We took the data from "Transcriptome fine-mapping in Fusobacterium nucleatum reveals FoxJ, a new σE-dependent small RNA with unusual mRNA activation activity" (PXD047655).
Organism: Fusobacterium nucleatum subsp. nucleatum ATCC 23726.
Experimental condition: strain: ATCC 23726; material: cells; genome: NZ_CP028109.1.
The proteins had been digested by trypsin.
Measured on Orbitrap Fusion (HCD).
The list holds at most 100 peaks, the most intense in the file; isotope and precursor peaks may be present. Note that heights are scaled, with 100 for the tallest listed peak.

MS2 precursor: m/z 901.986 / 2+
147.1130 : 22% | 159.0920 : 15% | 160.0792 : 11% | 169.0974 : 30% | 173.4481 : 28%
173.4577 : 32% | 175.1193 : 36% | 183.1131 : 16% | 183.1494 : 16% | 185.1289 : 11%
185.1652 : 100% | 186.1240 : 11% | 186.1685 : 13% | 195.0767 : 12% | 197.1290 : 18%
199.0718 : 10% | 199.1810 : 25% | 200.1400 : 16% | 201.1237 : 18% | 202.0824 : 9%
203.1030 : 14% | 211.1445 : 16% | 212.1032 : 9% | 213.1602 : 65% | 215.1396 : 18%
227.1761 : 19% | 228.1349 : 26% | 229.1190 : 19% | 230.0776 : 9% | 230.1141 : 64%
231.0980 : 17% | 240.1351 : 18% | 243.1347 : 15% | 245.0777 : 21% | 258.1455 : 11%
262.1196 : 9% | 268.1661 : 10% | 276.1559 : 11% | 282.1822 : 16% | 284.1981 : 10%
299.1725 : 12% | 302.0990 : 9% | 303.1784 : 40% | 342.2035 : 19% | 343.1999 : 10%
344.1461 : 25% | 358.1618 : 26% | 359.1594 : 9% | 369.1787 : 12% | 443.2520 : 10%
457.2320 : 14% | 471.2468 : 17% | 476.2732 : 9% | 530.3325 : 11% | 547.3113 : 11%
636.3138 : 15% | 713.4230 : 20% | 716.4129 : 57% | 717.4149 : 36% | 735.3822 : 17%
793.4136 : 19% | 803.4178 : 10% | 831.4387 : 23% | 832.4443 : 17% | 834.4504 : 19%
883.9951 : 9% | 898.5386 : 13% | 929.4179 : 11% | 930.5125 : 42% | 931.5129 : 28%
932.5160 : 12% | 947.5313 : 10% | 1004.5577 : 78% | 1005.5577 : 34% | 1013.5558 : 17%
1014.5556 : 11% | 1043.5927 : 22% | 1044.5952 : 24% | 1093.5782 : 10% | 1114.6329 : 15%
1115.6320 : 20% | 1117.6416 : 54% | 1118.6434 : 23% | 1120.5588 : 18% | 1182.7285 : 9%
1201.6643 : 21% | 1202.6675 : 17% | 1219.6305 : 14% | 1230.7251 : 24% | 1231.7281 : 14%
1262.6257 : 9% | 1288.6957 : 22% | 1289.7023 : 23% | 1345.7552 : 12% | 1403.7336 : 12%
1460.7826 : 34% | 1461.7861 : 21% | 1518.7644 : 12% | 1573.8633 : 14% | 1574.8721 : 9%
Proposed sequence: TQLN[Deamidated]DIIGLVVFADAGR [low, 50%]; or TQLN[Deamidated]DIIGIVVFADAGR [low, 50%]
The sequence fits with Ile and with Leu.
Peaks accounted for, assuming the first:
175.1193: y1
212.1032: b2-H2O
230.1141: b2
284.1981: IIG internal
303.1784: y3
342.2035: DII internal
343.1999: b3
344.1461: LN[Deamidated]D internal
457.2320: LN[Deamidated]DI internal
636.3138: y6
735.3822: y7
834.4504: y8
930.5125: y9-NH3
931.5129: y9-NH3 iso1
932.5160: y9-NH3 iso2
947.5313: y9
1004.5577: y10
1005.5577: y10 iso1
1117.6416: y11
1118.6434: y11 iso1
1230.7251: y12
1231.7281: y12 iso1
1345.7552: y13
1460.7826: y14
1461.7861: y14 iso1
1573.8633: y15
1574.8721: y15 iso1